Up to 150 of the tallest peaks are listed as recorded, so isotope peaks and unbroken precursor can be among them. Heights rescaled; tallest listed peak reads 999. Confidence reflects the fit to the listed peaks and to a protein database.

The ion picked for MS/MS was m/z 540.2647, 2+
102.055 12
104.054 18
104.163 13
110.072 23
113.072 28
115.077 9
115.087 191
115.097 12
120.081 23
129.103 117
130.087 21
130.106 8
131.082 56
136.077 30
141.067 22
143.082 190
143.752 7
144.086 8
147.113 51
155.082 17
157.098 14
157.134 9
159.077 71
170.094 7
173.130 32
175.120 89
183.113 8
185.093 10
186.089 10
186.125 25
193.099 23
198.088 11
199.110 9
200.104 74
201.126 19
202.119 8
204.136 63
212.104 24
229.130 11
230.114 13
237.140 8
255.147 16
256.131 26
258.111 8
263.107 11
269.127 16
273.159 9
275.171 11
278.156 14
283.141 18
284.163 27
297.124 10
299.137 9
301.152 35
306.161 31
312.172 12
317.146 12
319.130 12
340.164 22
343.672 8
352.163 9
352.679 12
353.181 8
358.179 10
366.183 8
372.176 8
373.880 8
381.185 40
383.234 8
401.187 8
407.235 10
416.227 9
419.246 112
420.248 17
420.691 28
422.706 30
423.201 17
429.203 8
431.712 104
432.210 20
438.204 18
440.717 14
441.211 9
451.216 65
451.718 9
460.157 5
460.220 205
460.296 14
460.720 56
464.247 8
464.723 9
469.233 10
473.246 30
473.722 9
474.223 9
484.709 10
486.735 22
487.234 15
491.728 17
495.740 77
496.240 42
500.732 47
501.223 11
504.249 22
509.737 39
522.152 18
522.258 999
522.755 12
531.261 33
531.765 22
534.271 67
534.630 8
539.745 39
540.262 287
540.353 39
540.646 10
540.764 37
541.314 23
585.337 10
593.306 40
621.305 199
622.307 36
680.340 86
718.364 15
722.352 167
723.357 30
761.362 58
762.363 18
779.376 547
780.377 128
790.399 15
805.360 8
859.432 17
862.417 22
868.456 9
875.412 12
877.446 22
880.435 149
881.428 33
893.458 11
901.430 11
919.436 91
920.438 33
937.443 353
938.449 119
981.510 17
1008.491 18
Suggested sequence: AAGTGTSDIMR 0.99
Calculated monoisotopic mass: 1078.5077 Da
Error: +6.6 ppm
Intensity explained: 57%
Backbone bonds with an ion: 10 of 10
Protein: AsmA family protein (DVU_0815, Q72DW4)
Precursor neutral mass: 1078.515 Da
Order taken from the database: none
Assignments:
immonium M: 104.05
a2: 115.09
internal GT-CO: 131.08
internal GT-H2O: 141.07
b2: 143.08
b2 iso1: 144.09
internal GT: 159.08
y1: 175.12
b3: 200.10
internal AGT-H2O: 212.10
internal AGT: 230.11
a4: 273.16
b4-H2O: 283.14
b4: 301.15
y2: 306.16
internal GTGT: 317.15
b5-H2O: 340.16
y6-H2O++: 352.68
y6-H2O++ iso1: 353.18
y7-H2O++: 381.19
y3: 419.25
y3 iso1: 420.25
y8-H2O++: 431.71
y8-H2O++ iso1: 432.21
y8++: 440.72
b6-H2O: 441.21
y9-H2O++: 460.22
y9-H2O++ iso1: 460.72
y10-H2O++: 495.74
y10-H2O++ iso1: 496.24
precursor-H2O++: 531.26
precursor-H2O++ iso1: 531.77
y4: 534.27
precursor++: 540.26
precursor++ iso1: 540.76
y5: 621.31
y5 iso1: 622.31
y6: 722.35
y6 iso1: 723.36
y7-H2O: 761.36
y7-H2O iso1: 762.36
y7: 779.38
y7 iso1: 780.38
y8-H2O: 862.42
y9-H2O: 919.44
y9-H2O iso1: 920.44
y9: 937.44
y9 iso1: 938.45
y10: 1008.49

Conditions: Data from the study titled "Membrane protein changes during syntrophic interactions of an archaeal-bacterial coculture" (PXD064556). Organisms in this study: Nitratidesulfovibrio vulgaris str. Hildenborough and Methanococcus maripaludis S2. Recorded for this sample: material: whole cells; medium: CCMA medium, anaerobic, 37 °C; time: stationary phase. Enzyme: trypsin. Tandem mass spectra were obtained on Orbitrap Exploris 480 by means of HCD fragmentation.